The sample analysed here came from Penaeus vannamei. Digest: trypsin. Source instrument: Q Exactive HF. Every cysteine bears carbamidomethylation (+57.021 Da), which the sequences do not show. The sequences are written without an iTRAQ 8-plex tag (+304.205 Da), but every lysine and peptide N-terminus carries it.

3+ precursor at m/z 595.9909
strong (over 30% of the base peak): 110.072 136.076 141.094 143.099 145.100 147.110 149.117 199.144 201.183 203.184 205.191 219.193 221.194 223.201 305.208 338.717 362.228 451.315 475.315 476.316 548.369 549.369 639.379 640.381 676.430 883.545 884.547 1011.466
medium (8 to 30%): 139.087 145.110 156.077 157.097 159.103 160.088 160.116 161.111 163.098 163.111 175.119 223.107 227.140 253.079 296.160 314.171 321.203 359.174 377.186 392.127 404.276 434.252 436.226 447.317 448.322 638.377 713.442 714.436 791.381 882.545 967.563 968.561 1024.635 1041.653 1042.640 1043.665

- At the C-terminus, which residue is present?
  Lysine, written K.

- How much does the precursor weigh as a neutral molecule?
  By the relation M = (m/z − 1.00728) × 3, M is 1784.951 Da.

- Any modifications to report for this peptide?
  None.

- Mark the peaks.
  136.076: Y immonium | 338.717: y3++ | 434.252: b1 | 451.315: y1 | 676.430: y3 | 791.381: b4 | 1011.466: b6

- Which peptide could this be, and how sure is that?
  EENNYGVPQK
Certainty: 0.99

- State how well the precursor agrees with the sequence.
  By calculation the m/z is 595.9912, which means an error of -0.5 ppm.

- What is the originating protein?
  Small ribosomal subunit protein RACK1 (RACK1, A0A075DVX7), residues 48 to 57; number of other genes with the same peptide: 1.

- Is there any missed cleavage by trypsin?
  None.

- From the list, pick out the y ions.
  y1 and y3.